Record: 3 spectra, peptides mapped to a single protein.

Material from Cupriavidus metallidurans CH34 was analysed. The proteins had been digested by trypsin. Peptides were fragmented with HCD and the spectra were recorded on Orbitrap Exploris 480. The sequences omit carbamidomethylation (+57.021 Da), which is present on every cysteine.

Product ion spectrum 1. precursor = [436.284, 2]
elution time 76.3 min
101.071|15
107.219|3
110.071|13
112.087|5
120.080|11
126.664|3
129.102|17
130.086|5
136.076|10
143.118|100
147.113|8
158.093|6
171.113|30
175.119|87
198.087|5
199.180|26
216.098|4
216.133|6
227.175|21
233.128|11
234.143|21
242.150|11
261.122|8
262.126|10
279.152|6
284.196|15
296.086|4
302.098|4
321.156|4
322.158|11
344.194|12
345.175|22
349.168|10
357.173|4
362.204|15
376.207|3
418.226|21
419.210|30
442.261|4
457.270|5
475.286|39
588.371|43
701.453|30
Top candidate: GLLLLQSK
Assignment confidence: firm, 99%
Alternatives: none close
Annotation: {"147.113": "y1 +K", "234.143": "y2 +S", "362.204": "y3 +Q", "475.286": "y4 +L", "588.371": "y5 +L", "701.453": "y6 +L", "171.113": "b2 +GL", "284.196": "b3 +L", "129.102": "y1-18", "130.086": "y1-17", "216.133": "y2-18", "344.194": "y3-18", "345.175": "y3-17", "457.270": "y4-18", "143.118": "a2", "198.087": "int. QS-18", "199.180": "int. LL-28", "216.098": "int. QS", "227.175": "int. LL", "242.150": "int. LQ", "101.071": "immonium Q"}

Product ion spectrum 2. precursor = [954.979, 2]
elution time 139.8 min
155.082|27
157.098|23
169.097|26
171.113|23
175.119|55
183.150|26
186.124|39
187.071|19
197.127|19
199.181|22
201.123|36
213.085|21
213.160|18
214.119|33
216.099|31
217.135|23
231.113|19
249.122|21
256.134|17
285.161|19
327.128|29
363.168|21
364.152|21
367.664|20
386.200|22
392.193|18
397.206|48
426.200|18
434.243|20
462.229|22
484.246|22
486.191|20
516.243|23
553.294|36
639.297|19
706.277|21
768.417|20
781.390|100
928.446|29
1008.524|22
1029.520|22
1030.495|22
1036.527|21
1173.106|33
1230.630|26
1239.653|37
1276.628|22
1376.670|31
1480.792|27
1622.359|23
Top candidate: FTNVAFTVTFPMGVYSK
Assignment confidence: firm, 99%
Alternatives: none close
Annotation: {"397.206": "y3 +YSK", "553.294": "y5 +GV", "928.446": "y8 +FPM", "1029.520": "y9 +T", "1376.670": "y12 +FTV", "249.122": "b2 +FT", "363.168": "b3 +N", "462.229": "b4 +V", "781.390": "b7 +AFT", "231.113": "b2-18", "516.243": "b5-17", "386.200": "int. TNVA"}

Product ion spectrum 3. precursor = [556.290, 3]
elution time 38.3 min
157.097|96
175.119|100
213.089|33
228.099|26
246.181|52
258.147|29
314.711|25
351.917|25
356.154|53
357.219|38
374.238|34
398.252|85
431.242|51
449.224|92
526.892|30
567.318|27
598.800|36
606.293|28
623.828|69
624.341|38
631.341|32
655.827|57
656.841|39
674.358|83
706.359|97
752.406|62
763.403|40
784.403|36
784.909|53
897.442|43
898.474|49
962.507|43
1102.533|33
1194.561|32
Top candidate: VGVTGGPHAQIM(+15.99)EQVK
Assignment confidence: firm, 99%
Alternatives: none close
Annotation: {"246.181": "y2 +VK", "374.238": "y3 +Q", "763.403": "y6 +IM(+15.99)E", "962.507": "y8 +AQ", "598.800": "y10(2+) +PH", "655.827": "y12(2+) +GG", "706.359": "y13(2+) +T", "784.403": "y15(2+) +GV", "157.097": "b2 +VG", "357.219": "b4 +VT", "623.828": "y12-64(2+)", "674.358": "y13-64(2+)", "752.406": "y15-64(2+)", "258.147": "int. GVT", "784.909": "y15(2+) iso1"}

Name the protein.
DL-methionine transporter subunit periplasmic-binding component of ABC superfamily (metQ, Q1LQF4).

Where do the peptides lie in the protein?
VGVTGGPHAQIMEQVK (31-46), FTNVAFTVTFPMGVYSK (98-114), GLLLLQSK (140-147).

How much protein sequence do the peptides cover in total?
The covered part amounts to 41 of 264 residues (16%).